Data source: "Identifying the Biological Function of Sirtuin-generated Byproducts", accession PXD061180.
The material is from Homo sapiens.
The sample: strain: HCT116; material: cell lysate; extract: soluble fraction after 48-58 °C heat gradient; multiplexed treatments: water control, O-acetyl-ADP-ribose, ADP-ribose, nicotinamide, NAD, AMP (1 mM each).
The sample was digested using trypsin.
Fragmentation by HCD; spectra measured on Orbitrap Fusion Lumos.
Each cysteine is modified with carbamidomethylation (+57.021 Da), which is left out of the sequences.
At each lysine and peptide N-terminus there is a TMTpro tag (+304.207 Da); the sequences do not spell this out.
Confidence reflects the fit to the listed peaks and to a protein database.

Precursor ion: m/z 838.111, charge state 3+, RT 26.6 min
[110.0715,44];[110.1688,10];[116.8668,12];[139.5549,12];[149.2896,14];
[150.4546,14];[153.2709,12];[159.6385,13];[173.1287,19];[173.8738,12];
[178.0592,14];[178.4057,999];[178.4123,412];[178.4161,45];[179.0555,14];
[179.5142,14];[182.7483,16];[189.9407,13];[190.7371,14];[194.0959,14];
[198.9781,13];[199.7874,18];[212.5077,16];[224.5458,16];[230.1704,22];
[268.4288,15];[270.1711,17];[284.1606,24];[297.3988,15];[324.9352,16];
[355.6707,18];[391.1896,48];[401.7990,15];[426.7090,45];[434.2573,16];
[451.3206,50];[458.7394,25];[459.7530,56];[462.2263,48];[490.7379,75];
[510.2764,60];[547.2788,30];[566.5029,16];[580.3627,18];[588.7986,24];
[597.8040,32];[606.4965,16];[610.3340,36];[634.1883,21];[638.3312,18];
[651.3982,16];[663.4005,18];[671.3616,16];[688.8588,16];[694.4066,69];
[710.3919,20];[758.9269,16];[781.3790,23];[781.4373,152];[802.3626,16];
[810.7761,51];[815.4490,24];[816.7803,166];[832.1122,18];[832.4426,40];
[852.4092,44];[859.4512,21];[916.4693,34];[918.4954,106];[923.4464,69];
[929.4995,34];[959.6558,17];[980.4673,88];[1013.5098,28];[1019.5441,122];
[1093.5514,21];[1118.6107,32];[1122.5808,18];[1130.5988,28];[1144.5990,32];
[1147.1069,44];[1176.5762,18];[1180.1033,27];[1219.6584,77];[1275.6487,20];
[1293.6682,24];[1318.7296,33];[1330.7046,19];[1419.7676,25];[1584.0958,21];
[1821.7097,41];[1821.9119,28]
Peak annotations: 451.32 y_1 | 580.36 y_2 | 694.41 y_3 | 781.44 y_4 | 918.50 y_5 | 459.75 y_5^2 | 1019.54 y_6 | 510.28 y_6^2 | 1118.61 y_7 | 1219.66 y_8 | 610.33 y_8^2 | 1318.73 y_9 | 1419.77 y_10 | 710.39 y_10^2 | 434.26 b_1 | 781.38 b_4 | 852.41 b_5 | 923.45 b_6 | 980.47 b_7 | 1093.55 b_8 | 1293.67 b_10 | 859.45 b_6-64 | 916.47 b_7-64 | 1130.60 b_9-64 | 1275.65 b_10-18 | 816.78 precursor-64^3 | 832.11 precursor-18^3 | 832.44 precursor-17^3 | 110.07 imm(H)
Candidate: EEM[+15.9949]AAAGLTVTVTHSNEK, probability 0.99
Modifications: oxidation on M3; Calculated mass: 2511.3136 Da; Intensity explained: 35%; Cleavages seen: 15 of 17; Organism: Homo sapiens